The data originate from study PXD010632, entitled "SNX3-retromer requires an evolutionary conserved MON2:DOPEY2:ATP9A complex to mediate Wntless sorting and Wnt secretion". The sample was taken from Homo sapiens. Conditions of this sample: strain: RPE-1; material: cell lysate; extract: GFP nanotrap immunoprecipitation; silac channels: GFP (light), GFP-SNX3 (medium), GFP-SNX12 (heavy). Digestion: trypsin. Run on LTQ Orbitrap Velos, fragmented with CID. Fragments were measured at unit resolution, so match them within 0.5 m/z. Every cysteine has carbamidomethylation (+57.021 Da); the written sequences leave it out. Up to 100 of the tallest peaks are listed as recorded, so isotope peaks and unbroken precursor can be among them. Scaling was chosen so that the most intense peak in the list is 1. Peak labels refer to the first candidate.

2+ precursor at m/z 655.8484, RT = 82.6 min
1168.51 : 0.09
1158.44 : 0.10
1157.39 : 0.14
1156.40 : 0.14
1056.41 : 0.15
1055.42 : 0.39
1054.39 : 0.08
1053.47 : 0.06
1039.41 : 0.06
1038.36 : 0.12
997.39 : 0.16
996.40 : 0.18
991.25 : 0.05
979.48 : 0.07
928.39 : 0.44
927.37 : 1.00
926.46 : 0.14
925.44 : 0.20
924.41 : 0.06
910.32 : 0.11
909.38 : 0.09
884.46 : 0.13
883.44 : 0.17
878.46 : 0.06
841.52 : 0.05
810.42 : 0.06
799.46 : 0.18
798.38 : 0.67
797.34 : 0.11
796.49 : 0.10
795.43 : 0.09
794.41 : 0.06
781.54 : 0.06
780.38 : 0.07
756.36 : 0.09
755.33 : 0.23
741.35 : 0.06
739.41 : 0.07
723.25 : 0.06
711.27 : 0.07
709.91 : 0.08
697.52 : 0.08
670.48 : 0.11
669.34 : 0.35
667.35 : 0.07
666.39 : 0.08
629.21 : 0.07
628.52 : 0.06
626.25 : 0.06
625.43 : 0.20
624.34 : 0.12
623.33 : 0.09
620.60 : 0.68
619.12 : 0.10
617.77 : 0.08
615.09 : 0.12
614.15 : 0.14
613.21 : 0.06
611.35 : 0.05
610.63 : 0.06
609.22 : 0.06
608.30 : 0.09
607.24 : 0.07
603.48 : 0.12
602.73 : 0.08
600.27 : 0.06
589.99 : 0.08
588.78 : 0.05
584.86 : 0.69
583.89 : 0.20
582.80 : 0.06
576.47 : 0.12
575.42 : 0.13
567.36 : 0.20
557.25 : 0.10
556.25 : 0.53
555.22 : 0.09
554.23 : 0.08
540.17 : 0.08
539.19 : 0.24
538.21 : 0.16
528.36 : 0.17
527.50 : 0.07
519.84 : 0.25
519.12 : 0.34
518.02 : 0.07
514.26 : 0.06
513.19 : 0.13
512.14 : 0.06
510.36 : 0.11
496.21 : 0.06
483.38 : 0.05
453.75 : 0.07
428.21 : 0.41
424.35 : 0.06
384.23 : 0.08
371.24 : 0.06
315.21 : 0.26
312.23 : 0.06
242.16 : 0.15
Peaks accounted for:
- y2 +CK(+8), 315.21
- y3 +L, 428.21
- y4 +Q, 556.25
- y5 +L, 669.34
- y6 +E, 798.38
- y7 +E, 927.37
- y8 +Q, 1055.42
- y8^2, 528.36
- y9 +L, 1168.51
- y9^2, 584.86
- y10^2 +A, 620.60
- b4, 384.23
- b5 +E, 513.19
- b7 +EL, 755.33
- b8 +Q, 883.44
- b9 +L, 996.40
- b10 +C, 1156.40
- y4-18, 538.21
- y4-17, 539.19
- y6-18, 780.38
- y7-18, 909.38
- b5-17, 496.21
- b6-18, 624.34
- b9-17, 979.48
- b5+i, 514.26
- y4-17+i, 540.17
- y4+i, 557.25
- y5+i, 670.48
- b7+i, 756.36
- y6+i, 799.46
- y7+i, 928.39
- y8+i, 1056.41
Match: AALQEELQLCK(+8)
Estimated confidence: 99%
Elemental formula: C49[13C]6H95N13[15N]2O19S; Calculated mass: 1309.6791 Da; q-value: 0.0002; Source protein: Fatty acid synthase (FASN, P49327); Protein positions: 1132-1142; Precursor neutral mass: 1309.682 Da